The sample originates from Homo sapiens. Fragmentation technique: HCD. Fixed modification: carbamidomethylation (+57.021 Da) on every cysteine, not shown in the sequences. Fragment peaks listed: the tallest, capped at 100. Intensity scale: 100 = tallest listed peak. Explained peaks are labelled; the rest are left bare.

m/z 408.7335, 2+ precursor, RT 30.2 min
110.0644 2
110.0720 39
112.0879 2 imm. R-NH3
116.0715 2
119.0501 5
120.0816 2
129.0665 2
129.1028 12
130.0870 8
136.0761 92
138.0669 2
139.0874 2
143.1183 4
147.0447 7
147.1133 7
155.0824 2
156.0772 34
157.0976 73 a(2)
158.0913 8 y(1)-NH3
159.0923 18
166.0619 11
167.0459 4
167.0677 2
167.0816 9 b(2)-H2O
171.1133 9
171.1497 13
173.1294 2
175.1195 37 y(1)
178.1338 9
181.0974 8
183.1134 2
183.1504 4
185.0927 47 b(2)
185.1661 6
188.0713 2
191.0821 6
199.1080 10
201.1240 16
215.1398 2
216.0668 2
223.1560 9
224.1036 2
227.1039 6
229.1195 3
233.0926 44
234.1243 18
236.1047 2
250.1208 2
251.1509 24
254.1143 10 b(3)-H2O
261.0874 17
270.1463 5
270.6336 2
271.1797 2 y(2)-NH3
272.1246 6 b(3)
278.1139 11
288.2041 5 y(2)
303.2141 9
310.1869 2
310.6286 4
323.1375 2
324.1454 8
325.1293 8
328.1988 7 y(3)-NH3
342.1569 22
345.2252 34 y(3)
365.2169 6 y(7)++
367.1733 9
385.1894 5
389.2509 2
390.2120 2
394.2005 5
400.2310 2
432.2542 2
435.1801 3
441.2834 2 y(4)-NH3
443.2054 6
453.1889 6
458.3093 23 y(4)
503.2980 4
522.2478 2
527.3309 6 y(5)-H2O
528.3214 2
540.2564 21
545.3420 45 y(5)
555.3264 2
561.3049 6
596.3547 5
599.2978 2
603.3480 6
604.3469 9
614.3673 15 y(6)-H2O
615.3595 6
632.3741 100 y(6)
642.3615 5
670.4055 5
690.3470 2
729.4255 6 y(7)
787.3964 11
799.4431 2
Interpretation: SPSSLGLR
Confidence in the match: 0.99
Alternative assignments: nothing close
Modifications: none
Formula: C34H61N11O12
Theoretical neutral mass: 815.4501 Da
Precursor error: +2.9 ppm
Bond coverage: 7 of 7
Neutral mass: 815.452 Da